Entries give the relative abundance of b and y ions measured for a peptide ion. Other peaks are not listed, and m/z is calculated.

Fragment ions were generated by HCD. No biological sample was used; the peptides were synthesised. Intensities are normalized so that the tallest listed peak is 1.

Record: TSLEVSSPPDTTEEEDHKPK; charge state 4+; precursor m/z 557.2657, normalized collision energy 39
```text
• 147.113 / 0.23 y1
• 189.087 / 0.09 b2
• 244.166 / 1.00 y2
• 255.163 / 0.06 y4²⁺
• 302.171 / 0.02 b3
• 312.677 / 0.02 y5²⁺
• 372.261 / 0.20 y3
• 377.198 / 0.03 y6²⁺
• 431.214 / 0.07 b4
• 441.719 / 0.02 y7²⁺
• 475.888 / 0.26 y12³⁺
• 506.241 / 0.06 y8²⁺
• 509.319 / 0.25 y4
• 530.282 / 0.08 b5
• 556.765 / 0.12 y9²⁺
• 607.288 / 0.22 y10²⁺
• 624.346 / 0.10 y5
• 664.802 / 0.23 y11²⁺
• 713.328 / 0.42 y12²⁺
• 753.389 / 0.12 y6
• 882.432 / 0.13 y7
• 1011.474 / 0.10 y8
• 1112.522 / 0.12 y9
• 1213.570 / 0.05 y10
• 1328.596 / 0.06 y11
```

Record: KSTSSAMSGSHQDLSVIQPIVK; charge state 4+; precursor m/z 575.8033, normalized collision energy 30
```text
• 147.113 / 0.23 y1
• 228.663 / 0.06 y4²⁺
• 246.181 / 0.19 y2
• 349.234 / 0.14 y6²⁺
• 359.265 / 0.04 y3
• 456.318 / 1.00 y4
• 491.246 / 0.06 b5
• 502.228 / 0.06 b15³⁺
• 562.283 / 0.30 b6
• 584.377 / 0.27 y5
• 595.267 / 0.09 b12²⁺
• 652.780 / 0.69 b13²⁺
• 693.324 / 0.07 b7
• 697.461 / 0.68 y6
• 709.322 / 0.38 b14²⁺
• 752.838 / 0.51 b15²⁺
• 760.925 / 0.06 y14²⁺
• 802.373 / 0.23 b16²⁺
• 804.441 / 0.18 y15²⁺
• 858.915 / 0.06 b17²⁺
• 883.561 / 0.07 y8
```

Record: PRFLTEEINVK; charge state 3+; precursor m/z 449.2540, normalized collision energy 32
```text
• 147.113 / 0.53 y1
• 201.118 / 0.16 b3²⁺
• 246.181 / 0.29 y2
• 254.161 / 0.43 b2
• 257.660 / 0.08 b4²⁺
• 308.184 / 0.09 b5²⁺
• 360.224 / 0.49 y3
• 401.230 / 0.64 b3
• 416.724 / 0.06 y7²⁺
• 473.308 / 0.56 y4
• 514.314 / 1.00 b4
• 602.351 / 0.79 y5
• 615.361 / 0.44 b5
• 624.851 / 0.09 y10²⁺
• 731.393 / 0.50 y6
• 744.404 / 0.26 b6
• 832.441 / 0.22 y7
• 873.446 / 0.17 b7
```

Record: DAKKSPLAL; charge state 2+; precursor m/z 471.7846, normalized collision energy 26
```text
• 132.102 / 0.95 y1
• 203.139 / 0.64 y2
• 378.753 / 0.36 y7²⁺
• 406.237 / 1.00 b8²⁺
• 414.271 / 0.70 y8²⁺
• 443.261 / 0.22 b4
• 628.403 / 0.24 y6
• 740.430 / 0.56 b7
• 756.498 / 0.23 y7
```

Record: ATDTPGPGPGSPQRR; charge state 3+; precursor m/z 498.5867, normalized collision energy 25
```text
• 173.092 / 0.11 b2
• 175.119 / 0.02 y1
• 288.119 / 0.04 b3
• 389.167 / 0.15 b4
• 476.260 / 0.04 y9²⁺
• 504.770 / 0.07 y10²⁺
• 553.297 / 1.00 y11²⁺
• 603.821 / 0.20 y12²⁺
• 661.334 / 0.49 y13²⁺
• 711.858 / 0.04 y14²⁺
```

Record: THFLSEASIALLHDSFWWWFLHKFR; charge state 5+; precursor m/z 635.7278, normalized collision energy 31
```text
• 175.119 / 0.26 y1
• 239.114 / 0.32 b2
• 386.182 / 0.32 b3
• 437.209 / 0.16 b8²⁺
• 499.266 / 0.44 b4
• 517.290 / 0.22 y7²⁺
• 586.298 / 0.19 b5
• 587.341 / 0.41 y4
• 631.311 / 0.43 y13³⁺
• 669.006 / 0.40 y14³⁺
• 700.425 / 0.20 y5
• 703.369 / 0.27 y9²⁺
• 706.700 / 0.31 y15³⁺
• 715.341 / 0.45 b6
• 730.379 / 1.00 y16³⁺
• 768.396 / 0.63 b14²⁺
• 786.378 / 0.44 b7
• 797.085 / 0.59 y18³⁺
• 847.494 / 0.42 y6
• 873.410 / 0.30 b8
• 877.933 / 0.37 y12²⁺
• 946.463 / 0.49 y13²⁺
• 1003.005 / 0.29 y14²⁺
```

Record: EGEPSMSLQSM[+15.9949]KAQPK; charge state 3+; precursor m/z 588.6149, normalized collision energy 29
```text
• 147.113 / 0.17 y1
• 187.071 / 0.13 b2
• 244.166 / 0.32 y2
• 316.114 / 0.09 b3
• 567.303 / 0.25 y10²⁺
• 571.356 / 0.05 y5
• 632.823 / 0.28 y11²⁺
• 676.339 / 0.46 y12²⁺
• 724.865 / 1.00 y13²⁺
```

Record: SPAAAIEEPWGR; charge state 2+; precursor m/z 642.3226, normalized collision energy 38
```text
• 175.119 / 0.29 y1
• 185.092 / 0.73 b2
• 232.140 / 0.09 y2
• 256.129 / 0.89 b3
• 327.166 / 0.38 b4
• 398.203 / 0.27 b5
• 418.220 / 0.04 y3
• 511.287 / 0.02 b6
• 515.273 / 1.00 y4
• 644.315 / 0.42 y5
• 773.358 / 0.60 y6
• 886.442 / 0.64 y7
• 957.479 / 0.78 y8
• 1028.516 / 0.60 y9
• 1099.553 / 0.50 y10
```

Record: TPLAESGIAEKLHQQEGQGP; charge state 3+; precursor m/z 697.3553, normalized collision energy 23
```text
• 116.071 / 0.11 y1
• 173.092 / 0.26 y2
• 199.108 / 0.35 b2
• 312.192 / 0.04 b3
• 383.229 / 0.04 b4
• 487.215 / 0.02 y5
• 512.271 / 0.04 b5
• 625.810 / 0.02 y11²⁺
• 656.325 / 0.03 b7
• 674.367 / 0.02 b13²⁺
• 738.396 / 0.03 b14²⁺
• 746.381 / 0.02 y14²⁺
• 789.897 / 0.04 y15²⁺
• 802.426 / 0.03 b15²⁺
• 854.418 / 0.06 y16²⁺
• 866.947 / 0.06 b16²⁺
• 880.391 / 0.02 y8
• 889.937 / 0.08 y17²⁺
• 895.458 / 0.07 b17²⁺
• 946.479 / 1.00 y18²⁺
• 959.487 / 0.22 b18²⁺
• 987.998 / 0.14 b19²⁺
```

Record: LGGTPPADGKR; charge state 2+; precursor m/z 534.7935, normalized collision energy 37
```text
• 171.113 / 0.25 b2
• 175.119 / 0.18 y1
• 228.134 / 0.13 b3
• 322.180 / 0.16 y6²⁺
• 360.235 / 0.36 y3
• 370.706 / 1.00 y7²⁺
• 475.262 / 0.19 y4
• 643.352 / 0.43 y6
• 740.405 / 0.69 y7
• 955.496 / 0.12 y10
```

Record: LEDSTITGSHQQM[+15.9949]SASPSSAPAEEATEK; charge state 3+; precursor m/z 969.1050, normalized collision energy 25
```text
• 147.113 / 0.01 y1
• 243.134 / 0.16 b2
• 276.155 / 0.01 y2
• 358.161 / 0.11 b3
• 377.203 / 0.04 y3
• 437.711 / 0.08 y8²⁺
• 445.193 / 0.04 b4
• 448.240 / 0.06 y4
• 546.241 / 0.07 b5
• 577.283 / 0.07 y5
• 608.788 / 0.62 y12²⁺
• 649.305 / 0.02 b12²⁺
• 652.304 / 0.19 y13²⁺
• 659.325 / 0.06 b6
• 706.325 / 0.03 y6
• 722.822 / 0.08 b13²⁺
• 760.372 / 0.04 b7
• 766.338 / 0.06 b14²⁺
• 777.362 / 0.03 y7
• 801.857 / 0.10 b15²⁺
• 804.857 / 0.03 y16²⁺
• 845.373 / 0.23 b16²⁺
• 868.886 / 0.01 y17²⁺
• 874.415 / 0.75 y8
• 893.899 / 0.02 b17²⁺
• 904.426 / 0.01 b9
• 932.915 / 0.01 y18²⁺
• 937.415 / 0.03 b18²⁺
• 945.452 / 0.14 y9
• 980.931 / 0.02 b19²⁺
• 1001.445 / 0.03 y19²⁺
• 1016.450 / 0.05 b20²⁺
• 1032.484 / 0.16 y10
• 1041.485 / 0.03 b10
• 1044.961 / 0.04 y20²⁺
• 1064.976 / 0.03 b21²⁺
• 1073.471 / 0.16 y21²⁺
• 1100.495 / 0.01 b22²⁺
• 1119.516 / 0.16 y11
• 1123.995 / 0.32 y22²⁺
• 1169.543 / 0.04 b11
• 1180.537 / 0.13 y23²⁺
• 1216.569 / 1.00 y12
• 1229.537 / 0.01 b24²⁺
• 1231.061 / 0.07 y24²⁺
• 1265.056 / 0.01 b25²⁺
• 1274.577 / 0.07 y25²⁺
• 1297.602 / 0.06 b12
• 1303.601 / 0.35 y13
• 1332.090 / 0.15 y26²⁺
• 1374.638 / 0.06 y14
• 1396.612 / 0.02 y27²⁺
• 1444.637 / 0.03 b13
• 1461.670 / 0.07 y15
• 1531.669 / 0.01 b14
• 1602.706 / 0.10 b15
• 1608.706 / 0.02 y16
• 1689.738 / 0.17 b16
```

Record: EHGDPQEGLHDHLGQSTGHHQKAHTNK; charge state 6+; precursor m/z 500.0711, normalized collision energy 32
```text
• 147.113 / 0.11 y1
• 220.082 / 0.04 b4²⁺
• 250.135 / 0.04 y4²⁺
• 261.156 / 0.13 y2
• 267.109 / 0.36 b2
• 268.609 / 0.08 b5²⁺
• 285.653 / 0.03 y5²⁺
• 321.842 / 0.17 y8³⁺
• 324.130 / 0.10 b3
• 332.638 / 0.09 b6²⁺
• 362.203 / 0.14 y3
• 367.528 / 0.03 y9³⁺
• 420.218 / 0.03 y11³⁺
• 439.157 / 1.00 b4
• 449.229 / 0.10 y12³⁺
• 482.260 / 0.34 y8²⁺
• 499.262 / 0.16 y4
• 510.922 / 0.16 y14³⁺
• 536.210 / 0.19 b5
• 548.617 / 0.10 y15³⁺
• 550.789 / 0.04 y9²⁺
• 570.299 / 0.16 y5
• 594.303 / 0.06 y16³⁺
• 629.824 / 0.13 y11²⁺
• 632.646 / 0.07 y17³⁺
• 664.269 / 0.16 b6
• 673.340 / 0.55 y12²⁺
• 676.784 / 0.09 b12²⁺
• 678.332 / 0.20 y18³⁺
• 698.394 / 0.09 y6
• 735.034 / 0.05 y20³⁺
• 737.369 / 0.09 y13²⁺
• 765.880 / 0.46 y14²⁺
• 822.422 / 0.06 y15²⁺
• 826.453 / 0.07 y7
• 963.512 / 0.06 y8
```

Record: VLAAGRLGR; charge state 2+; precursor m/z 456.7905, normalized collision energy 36
```text
• 175.119 / 0.36 y1
• 213.160 / 0.76 b2
• 232.140 / 0.07 y2
• 251.166 / 0.01 y4²⁺
• 279.677 / 0.04 y5²⁺
• 284.197 / 0.21 b3
• 315.196 / 0.12 y6²⁺
• 341.224 / 0.04 b7²⁺
• 345.224 / 0.17 y3
• 350.714 / 0.36 y7²⁺
• 355.234 / 0.02 b4
• 407.256 / 1.00 y8²⁺
• 412.255 / 0.02 b5
• 501.326 / 0.02 y4
• 558.347 / 0.10 y5
• 568.357 / 0.10 b6
• 629.384 / 0.20 y6
• 681.441 / 0.01 b7
• 700.421 / 0.64 y7
• 738.462 / 0.09 b8
• 813.505 / 0.15 y8
```